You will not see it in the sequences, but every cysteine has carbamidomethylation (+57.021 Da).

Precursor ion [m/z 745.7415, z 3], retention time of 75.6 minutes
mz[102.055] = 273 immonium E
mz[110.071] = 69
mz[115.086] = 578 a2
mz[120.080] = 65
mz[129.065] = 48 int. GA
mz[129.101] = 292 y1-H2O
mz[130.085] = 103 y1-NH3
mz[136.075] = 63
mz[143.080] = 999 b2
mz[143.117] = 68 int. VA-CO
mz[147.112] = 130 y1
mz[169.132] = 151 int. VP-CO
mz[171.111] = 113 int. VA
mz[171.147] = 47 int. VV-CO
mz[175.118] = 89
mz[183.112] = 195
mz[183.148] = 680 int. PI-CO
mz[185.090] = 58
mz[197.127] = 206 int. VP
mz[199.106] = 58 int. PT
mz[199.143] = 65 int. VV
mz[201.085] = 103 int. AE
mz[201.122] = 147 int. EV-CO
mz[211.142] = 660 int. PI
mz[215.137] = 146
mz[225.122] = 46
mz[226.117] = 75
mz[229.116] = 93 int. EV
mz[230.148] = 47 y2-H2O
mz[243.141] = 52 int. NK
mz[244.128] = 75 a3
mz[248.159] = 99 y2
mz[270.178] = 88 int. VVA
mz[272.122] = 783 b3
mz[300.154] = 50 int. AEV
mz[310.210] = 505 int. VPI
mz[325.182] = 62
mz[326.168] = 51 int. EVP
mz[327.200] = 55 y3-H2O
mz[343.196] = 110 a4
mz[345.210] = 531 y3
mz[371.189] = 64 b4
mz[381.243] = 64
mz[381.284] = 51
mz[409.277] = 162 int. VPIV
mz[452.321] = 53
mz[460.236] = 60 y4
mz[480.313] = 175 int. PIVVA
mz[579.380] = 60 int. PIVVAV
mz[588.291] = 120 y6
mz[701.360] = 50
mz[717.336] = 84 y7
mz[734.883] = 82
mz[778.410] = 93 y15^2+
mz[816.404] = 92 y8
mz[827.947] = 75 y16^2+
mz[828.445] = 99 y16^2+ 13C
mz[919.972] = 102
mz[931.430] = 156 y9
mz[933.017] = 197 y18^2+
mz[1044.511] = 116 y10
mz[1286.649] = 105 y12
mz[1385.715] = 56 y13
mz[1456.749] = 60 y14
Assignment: AAEVPIVVAVNKIDVEGADPTK (confidence 99%)
Mods: none
Molecular formula: C99H167N25O33
Error: -5.9 ppm
Explained intensity: 88%
Bond coverage: 17 of 21
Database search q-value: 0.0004
Source protein: Translation initiation factor IF-2 (infB, Q8CJQ8)
Location: 629-650
Order not shown by the fragments: P5-I6, N11-K12, G17-A18

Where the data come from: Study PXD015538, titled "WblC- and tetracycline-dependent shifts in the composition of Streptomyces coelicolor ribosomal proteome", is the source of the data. Organism(s): Streptomyces coelicolor A3(2). Proteins were proteolysed with trypsin. Note that the data were acquired on Q Exactive with HCD fragmentation.